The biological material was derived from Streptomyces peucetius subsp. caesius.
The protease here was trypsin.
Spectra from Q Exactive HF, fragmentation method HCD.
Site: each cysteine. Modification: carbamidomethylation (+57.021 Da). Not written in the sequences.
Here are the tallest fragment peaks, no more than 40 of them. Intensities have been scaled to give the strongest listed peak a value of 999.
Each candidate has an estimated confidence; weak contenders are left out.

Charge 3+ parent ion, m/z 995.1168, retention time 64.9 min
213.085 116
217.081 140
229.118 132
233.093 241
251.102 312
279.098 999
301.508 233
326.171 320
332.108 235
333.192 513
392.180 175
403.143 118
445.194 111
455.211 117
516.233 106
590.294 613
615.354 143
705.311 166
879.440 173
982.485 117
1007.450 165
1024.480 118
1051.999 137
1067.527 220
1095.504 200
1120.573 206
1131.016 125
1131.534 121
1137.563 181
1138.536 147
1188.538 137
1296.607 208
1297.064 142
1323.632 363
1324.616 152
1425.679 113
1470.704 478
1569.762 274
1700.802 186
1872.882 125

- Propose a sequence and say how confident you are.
  YDLSEDASTETAMVFGELYRN(+0.98)GAEWK (probable, 95%)

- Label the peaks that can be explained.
  333.192 [y2], 590.294 [y5], 705.311 [y6], 1024.480 [y8], 1137.563 [y9], 1323.632 [y11], 1470.704 [y12], 1569.762 [y13], 1700.802 [y14], 1872.882 [y16], 1051.999 [y18^2], 1095.504 [y19^2], 1131.016 [y20^2], 1188.538 [y21^2], 279.098 [b2], 392.180 [b3], 1007.450 [y8-NH3], 251.102 [a2], 217.081 [internal SE], 229.118 [internal DL], 332.108 [internal SED], 403.143 [internal SEDA], 445.194 [internal DLSE]